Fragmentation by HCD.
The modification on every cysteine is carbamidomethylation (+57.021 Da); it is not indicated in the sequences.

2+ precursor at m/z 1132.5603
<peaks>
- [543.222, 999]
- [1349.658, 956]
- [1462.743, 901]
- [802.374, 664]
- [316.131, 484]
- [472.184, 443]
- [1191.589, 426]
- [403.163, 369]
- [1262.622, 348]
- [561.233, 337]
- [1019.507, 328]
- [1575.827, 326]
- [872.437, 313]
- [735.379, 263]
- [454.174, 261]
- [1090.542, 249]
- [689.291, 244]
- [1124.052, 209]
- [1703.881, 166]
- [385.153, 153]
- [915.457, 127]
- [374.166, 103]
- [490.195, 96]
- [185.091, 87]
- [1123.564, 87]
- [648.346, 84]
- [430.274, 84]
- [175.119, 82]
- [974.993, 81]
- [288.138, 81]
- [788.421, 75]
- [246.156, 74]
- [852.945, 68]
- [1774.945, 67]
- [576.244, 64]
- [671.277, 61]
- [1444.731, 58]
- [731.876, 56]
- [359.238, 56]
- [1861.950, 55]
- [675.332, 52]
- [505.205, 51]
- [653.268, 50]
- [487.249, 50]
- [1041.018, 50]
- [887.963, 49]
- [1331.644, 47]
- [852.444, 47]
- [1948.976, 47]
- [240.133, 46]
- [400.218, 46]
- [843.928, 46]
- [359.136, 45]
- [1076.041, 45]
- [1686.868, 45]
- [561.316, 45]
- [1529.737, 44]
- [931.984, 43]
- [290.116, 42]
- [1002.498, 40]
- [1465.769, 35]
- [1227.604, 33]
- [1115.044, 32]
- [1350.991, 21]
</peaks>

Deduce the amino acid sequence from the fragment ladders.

From precursor m/z 1132.5603 and charge 2+, the neutral mass comes to 2263.106 Da.

The y-ion series, read from the C-terminus, with a start of 19.018 (water plus a proton):
y1 175.119: +156.101 = R
y2 246.156: +71.037 = A
y3 359.238: +113.082 = L/I
y4 430.274: +71.036 = A
y5 561.316: +131.042 = M
y6 648.346: +87.030 = S
y7 735.379: +87.033 = S
y8 872.437: +137.058 = H
y9 1019.507: +147.070 = F
y10 1090.542: +71.035 = A
y11 1191.589: +101.047 = T
y12 1262.622: +71.033 = A
y13 1349.658: +87.036 = S
y14 1462.743: +113.085 = L/I
y15 1575.827: +113.084 = L/I
y16 1703.881: +128.054 = Q
y18 1861.950: +158.069 = a gap that could be A + S, or G + T
y19 1948.976: +87.026 = S
Remaining mass between the last y ion and MH+: 315.14 = a gap that could be E + W

Starting from a proton (1.007), the b series reads from the N-terminus:
b2 185.091: +184.084 = a gap that could be P + S
b3 316.131: +131.040 = M
b4 403.163: +87.032 = S
b5 490.195: +87.032 = S
b6 561.233: +71.038 = A
b7 689.291: +128.058 = Q
b8 802.374: +113.083 = L/I
b9 915.457: +113.083 = L/I
b10 1002.498: +87.041 = S
b(n) 1529.737: +527.239 = an open gap

That gives {184.084}MSSAQLLSATAFHSSMALAR; these steps do not settle the rest. Leu and Ile weigh the same, so both are written L.

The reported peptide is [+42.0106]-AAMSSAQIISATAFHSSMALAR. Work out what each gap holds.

The gap of 184.084 is [+42.0106]-AA, calculated 184.085.
Its calculated mass is 2263.109 Da, and the precursor gives 2263.106.

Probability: 99%
What each peak is:
y_1 175.119
y_2 246.156
y_3 359.238
y_4 430.274
y_5 561.316
y_6 648.346
y_7 735.379
y_8 872.437
y_9 1019.507
y_10 1090.542
y_11 1191.589
y_12 1262.622
y_13 1349.658
y_13²⁺ 675.332
y_14 1462.743
y_14²⁺ 731.876
y_15 1575.827
y_15²⁺ 788.421
y_16 1703.881
y_16²⁺ 852.444
y_17²⁺ 887.963
y_18 1861.950
y_19 1948.976
y_19²⁺ 974.993
y_21²⁺ 1076.041
b_2 185.091
b_3 316.131
b_4 403.163
b_5 490.195
b_6 561.233
b_7 689.291
b_8 802.374
b_9 915.457
b_10 1002.498
b_15 1529.737
y_13-H2O 1331.644
y_14-H2O 1444.731
y_16-NH3 1686.868
y_16-NH3²⁺ 843.928
b_4-H2O 385.153
b_5-H2O 472.184
b_6-H2O 543.222
b_7-H2O 671.277
b_13-H2O 1227.604
a_3 288.138
parent-NH3²⁺ 1124.052
AMS internal 290.116
SSAQ internal 374.166
SAQI internal 400.218
y_16²⁺ iso1 852.945